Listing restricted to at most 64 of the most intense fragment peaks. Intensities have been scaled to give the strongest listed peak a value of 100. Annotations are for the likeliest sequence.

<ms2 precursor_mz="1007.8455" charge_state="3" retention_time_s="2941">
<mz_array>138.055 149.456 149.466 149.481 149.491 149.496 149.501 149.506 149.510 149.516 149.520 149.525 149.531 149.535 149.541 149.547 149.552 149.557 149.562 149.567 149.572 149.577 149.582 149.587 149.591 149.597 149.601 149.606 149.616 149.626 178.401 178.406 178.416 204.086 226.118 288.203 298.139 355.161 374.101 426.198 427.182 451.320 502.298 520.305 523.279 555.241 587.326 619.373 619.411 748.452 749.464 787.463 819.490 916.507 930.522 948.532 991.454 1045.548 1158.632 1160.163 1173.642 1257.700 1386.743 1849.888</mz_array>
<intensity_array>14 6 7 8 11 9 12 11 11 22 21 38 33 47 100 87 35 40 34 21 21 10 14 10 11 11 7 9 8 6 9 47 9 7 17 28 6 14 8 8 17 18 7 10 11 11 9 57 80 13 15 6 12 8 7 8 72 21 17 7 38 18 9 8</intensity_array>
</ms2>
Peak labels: 451.320 (y1 +K[+304.2071]); 619.411 (y3 +PA); 748.452 (y4 +E); 819.490 (y5 +A); 948.532 (y6 +E); 1173.642 (y8 +PQ); 587.326 (y8^2+); 520.305 (b3 +[+304.2071]-AGS); 619.373 (b4 +V); 787.463 (b6 +PA); 916.507 (b7 +E); 1045.548 (b8 +E); 1158.632 (b9 +L); 1257.700 (b10 +V); 1386.743 (b11 +E); 930.522 (y6-18); 502.298 (b3-18); 298.139 (internal PAE); 355.161 (internal EPQ); 426.198 (internal AEPQ); 427.182 (internal PAEE); 555.241 (internal PQEAE)
ID: [+304.2071]-AGSVPAEELVEM[+15.9949]DAEPQEAEPAK[+304.2071] (prob. 99%)
Modifications: a TMTpro tag on the N-terminus, oxidation on M12 and a TMTpro tag on K23
Theoretical neutral mass: 3020.5145 Da
Precursor error: +0.0 ppm
Intensity explained: 30%
Cleavages seen: 14 of 22
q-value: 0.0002
Protein's organism: Homo sapiens
Neutral mass: 3020.515 Da
Specificity: one end was not made by the enzyme
Order not shown by the fragments: A1-S3, P5-A6, M12-E15, P16-Q17, P21-A22

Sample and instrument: Organism of origin: Homo sapiens. Sample details: strain: HCT116; material: cell lysate; extract: soluble fraction after 48-58 °C heat gradient; multiplexed treatments: water control, O-acetyl-ADP-ribose, ADP-ribose, nicotinamide, NAD, AMP (1 mM each). The proteins had been digested by trypsin. Precursors were fragmented using HCD; instrument: Orbitrap Fusion Lumos.